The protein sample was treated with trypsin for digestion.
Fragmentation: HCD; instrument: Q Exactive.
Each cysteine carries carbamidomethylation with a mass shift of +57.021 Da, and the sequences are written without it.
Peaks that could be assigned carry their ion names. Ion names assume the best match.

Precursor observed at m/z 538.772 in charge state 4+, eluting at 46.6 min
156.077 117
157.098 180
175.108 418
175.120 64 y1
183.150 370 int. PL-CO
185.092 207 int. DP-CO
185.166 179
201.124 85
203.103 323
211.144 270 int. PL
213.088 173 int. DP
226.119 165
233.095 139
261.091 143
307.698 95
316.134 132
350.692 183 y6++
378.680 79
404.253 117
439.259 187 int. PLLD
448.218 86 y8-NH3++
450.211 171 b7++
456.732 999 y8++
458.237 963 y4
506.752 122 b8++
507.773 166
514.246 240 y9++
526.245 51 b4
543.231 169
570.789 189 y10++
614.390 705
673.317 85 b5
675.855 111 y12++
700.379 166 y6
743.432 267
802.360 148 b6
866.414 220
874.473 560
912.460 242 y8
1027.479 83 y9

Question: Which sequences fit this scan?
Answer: MKHEFEPLLDPDNKPGER
P(correct): 99%

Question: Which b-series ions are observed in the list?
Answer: b4, b5, b6, b7 and b8.

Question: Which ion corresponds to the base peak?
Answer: The annotation at m/z 456.732 is y8++, which stands for the last 8 residues (PDNKPGER), charge 2+.

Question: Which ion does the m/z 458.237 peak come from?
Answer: m/z 458.237 is due to y4, that is, the last 4 residues (PGER), charge 1+.

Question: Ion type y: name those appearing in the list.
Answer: y1, y4, y6, y8, y9, y10 and y12.